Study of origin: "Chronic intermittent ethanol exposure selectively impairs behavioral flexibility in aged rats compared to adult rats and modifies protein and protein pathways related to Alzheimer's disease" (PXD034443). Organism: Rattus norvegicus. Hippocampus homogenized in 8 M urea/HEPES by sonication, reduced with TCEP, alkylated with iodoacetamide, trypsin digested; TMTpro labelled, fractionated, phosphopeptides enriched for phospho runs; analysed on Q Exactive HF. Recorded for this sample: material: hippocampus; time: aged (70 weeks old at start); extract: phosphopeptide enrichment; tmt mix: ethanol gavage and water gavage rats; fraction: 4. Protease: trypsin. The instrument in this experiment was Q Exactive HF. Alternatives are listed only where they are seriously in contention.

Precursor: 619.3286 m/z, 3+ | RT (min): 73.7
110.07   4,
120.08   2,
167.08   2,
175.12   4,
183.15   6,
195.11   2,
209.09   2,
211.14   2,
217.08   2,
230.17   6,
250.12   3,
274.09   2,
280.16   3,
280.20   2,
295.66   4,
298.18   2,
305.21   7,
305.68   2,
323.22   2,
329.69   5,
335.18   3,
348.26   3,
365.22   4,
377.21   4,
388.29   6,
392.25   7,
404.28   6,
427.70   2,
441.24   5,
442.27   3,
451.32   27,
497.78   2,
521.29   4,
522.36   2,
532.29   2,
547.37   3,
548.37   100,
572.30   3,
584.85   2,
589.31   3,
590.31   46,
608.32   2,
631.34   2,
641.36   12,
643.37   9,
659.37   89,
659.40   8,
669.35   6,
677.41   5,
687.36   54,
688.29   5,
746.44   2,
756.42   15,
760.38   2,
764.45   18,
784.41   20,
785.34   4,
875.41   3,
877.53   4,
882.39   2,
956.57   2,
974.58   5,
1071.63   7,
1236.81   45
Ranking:
  [TMTpro]-SES[Phospho]PPPLSEPK[TMTpro], 0.99
Calculated mass: 1854.9625 Da
Mass error: +0.8 ppm
Share of listed intensity explained: 56%
Backbone bonds with an ion: 10 of 10
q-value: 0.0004
Protein match: Brd3 protein (Brd3, A0A0G2K5C4)
Order taken from the database: none
Explained peaks: [(548.37, "y2"), (687.36, "b4-98"), (590.31, "b3-98"), (451.32, "y1"), (784.41, "b5-98"), (764.45, "y4"), (659.40, "y3-18"), (305.21, "intact tag"), (1071.63, "y7"), (392.25, "b1"), (183.15, "PL-28 internal"), (974.58, "y6"), (688.29, "b3"), (677.41, "y3"), (877.53, "y5"), (785.34, "b4"), (521.29, "b2"), (280.16, "PLS-18 internal"), (195.11, "PP internal"), (298.18, "PLS internal"), (746.44, "y4-18"), (211.14, "PL internal"), (217.08, "SE internal"), (956.57, "y6-18"), (584.85, "y8^2"), (882.39, "b5")]